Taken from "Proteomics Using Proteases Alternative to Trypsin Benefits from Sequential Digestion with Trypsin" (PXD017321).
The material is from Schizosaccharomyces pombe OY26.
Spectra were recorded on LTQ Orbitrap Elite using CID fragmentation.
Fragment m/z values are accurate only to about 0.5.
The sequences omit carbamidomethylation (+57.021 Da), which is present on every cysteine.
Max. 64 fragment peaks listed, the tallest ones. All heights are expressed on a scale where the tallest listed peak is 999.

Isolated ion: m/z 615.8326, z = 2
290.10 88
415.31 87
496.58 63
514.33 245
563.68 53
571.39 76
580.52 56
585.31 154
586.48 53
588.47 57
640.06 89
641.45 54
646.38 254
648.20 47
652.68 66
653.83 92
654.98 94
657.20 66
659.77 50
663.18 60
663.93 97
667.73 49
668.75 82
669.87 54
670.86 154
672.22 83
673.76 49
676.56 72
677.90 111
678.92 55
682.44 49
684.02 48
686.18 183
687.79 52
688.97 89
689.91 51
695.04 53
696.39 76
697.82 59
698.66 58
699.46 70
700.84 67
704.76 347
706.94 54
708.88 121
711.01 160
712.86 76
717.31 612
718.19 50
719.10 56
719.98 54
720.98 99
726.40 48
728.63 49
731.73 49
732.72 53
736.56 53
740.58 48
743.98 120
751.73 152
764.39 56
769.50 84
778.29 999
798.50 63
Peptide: DSIVVAPSQTLT 90%
Modified residues: none; Elemental formula: C53H91N13O20; Monoisotopic mass: 1229.6503 Da; Cleavages seen: 5 of 11; Protein: Multifunctional protein ura1 (ura1, Q09794); Location: 709-720
Fragment matches:
  646.38 y6
  717.31 y7 +A
  415.31 b4
  514.33 b5 +V
  585.31 b6 +A
  682.44 b7 +P
  769.50 b8 +S
  699.46 y7-H2O
  798.50 y8-H2O
  586.48 b6 isotope
  718.19 y7 isotope